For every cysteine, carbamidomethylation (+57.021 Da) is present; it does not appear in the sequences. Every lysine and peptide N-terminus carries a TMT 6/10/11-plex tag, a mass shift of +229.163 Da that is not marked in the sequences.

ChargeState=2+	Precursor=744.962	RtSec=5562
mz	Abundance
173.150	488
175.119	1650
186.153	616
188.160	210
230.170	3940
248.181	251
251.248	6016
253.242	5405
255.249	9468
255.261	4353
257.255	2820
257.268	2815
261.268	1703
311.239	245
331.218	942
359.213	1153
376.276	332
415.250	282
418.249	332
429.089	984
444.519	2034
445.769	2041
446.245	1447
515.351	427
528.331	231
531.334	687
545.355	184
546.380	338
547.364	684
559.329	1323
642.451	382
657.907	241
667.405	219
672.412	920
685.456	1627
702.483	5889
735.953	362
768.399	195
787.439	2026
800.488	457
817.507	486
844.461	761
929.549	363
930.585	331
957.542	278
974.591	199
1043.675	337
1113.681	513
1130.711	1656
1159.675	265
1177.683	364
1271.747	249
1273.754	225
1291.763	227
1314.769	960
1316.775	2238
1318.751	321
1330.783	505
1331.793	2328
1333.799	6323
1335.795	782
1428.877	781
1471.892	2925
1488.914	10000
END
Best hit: ESLIDGIKR (confidence 55%) or ESILDGLKR (confidence 40%)
The sequence fits with Ile and with Leu.
Observed mass: 1487.909 Da
What each peak is, assuming the first:
175.119,y(1)
230.170,whole tag
331.218,a(1)
359.213,b(1)
418.249,a(2)
446.245,b(2)
515.351,y(2)-NH3
531.334,a(3)
559.329,b(3)
657.907,b(8)^2
672.412,b(4)
685.456,y(4)-NH3
702.483,y(4)
735.953,p-H2O^2
787.439,b(5)
800.488,y(5)-NH3
817.507,y(5)
844.461,b(6)
929.549,a(7)
930.585,y(6)
957.542,b(7)
1043.675,y(7)
1113.681,y(8)-NH3
1130.711,y(8)
1488.914,p

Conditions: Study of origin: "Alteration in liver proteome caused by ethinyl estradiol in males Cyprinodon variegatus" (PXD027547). The sample material stems from Cyprinodon variegatus. The sample: run type: fraction series; material: liver; sex: male; TMT mix: 5 ethinyl estradiol 100 ng/L pools and 5 solvent control (DMSO) pools; time: 7 days exposure. The peptides result from digestion with trypsin. Which instrument? LTQ Orbitrap Elite.